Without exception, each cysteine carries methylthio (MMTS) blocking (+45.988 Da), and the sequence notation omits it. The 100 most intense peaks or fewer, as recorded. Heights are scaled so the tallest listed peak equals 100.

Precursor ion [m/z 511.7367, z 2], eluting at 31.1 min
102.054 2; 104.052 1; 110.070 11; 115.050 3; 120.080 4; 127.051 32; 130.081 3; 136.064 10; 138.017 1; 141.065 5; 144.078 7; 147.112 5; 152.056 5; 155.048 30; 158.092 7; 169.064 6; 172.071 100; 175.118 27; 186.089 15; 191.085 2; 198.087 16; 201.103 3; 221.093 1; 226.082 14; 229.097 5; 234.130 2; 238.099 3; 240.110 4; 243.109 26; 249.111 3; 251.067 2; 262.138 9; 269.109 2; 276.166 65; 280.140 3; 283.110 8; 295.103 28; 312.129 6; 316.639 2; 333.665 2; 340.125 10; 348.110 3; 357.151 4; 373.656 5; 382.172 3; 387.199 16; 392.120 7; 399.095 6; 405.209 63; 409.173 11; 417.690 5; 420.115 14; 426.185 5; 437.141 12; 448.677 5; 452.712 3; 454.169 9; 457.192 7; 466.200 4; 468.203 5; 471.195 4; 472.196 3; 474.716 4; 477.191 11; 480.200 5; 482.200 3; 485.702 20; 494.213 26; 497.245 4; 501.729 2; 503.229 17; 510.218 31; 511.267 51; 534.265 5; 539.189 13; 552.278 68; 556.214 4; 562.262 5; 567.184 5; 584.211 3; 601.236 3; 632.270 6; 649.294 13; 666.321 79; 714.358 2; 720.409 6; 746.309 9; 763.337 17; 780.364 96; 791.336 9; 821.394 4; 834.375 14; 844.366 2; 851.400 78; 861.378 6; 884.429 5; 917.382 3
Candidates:
- GNANNFETR [0.99]
Mods: none | Formula: C41H63N15O16 | Calculated monoisotopic mass: 1021.4577 Da | Precursor mass error: +1.1 ppm | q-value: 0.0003 | Measured neutral mass: 1021.459 Da
Peak identities: 102.054 = imm E, 120.080 = imm F, 144.078 = a2, 155.048 = b2-NH3, 158.092 = y1-NH3, 172.071 = b2, 175.118 = y1, 186.089 = int NA, 226.082 = b3-NH3, 243.109 = b3, 276.166 = y2, 333.665 = y5²⁺, 340.125 = b4-NH3, 357.151 = b4, 382.172 = y6-NH3²⁺, 387.199 = y3-H2O, 405.209 = y3, 417.690 = y7-NH3²⁺, 454.169 = b5-NH3, 471.195 = b5, 474.716 = y8-NH3²⁺, 534.265 = y4-H2O, 552.278 = y4, 601.236 = b6-NH3, 649.294 = y5-NH3, 666.321 = y5, 763.337 = y6-NH3, 780.364 = y6, 834.375 = y7-NH3, 851.400 = y7

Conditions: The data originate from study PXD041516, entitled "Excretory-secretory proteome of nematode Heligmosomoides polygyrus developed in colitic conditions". This sample is of Heligmosomoides polygyrus bakeri origin. Sample conditions: material: excretory-secretory products; time: L4 stage (6 days post infection). Protein digestion was performed with trypsin. Run on LTQ Orbitrap Elite.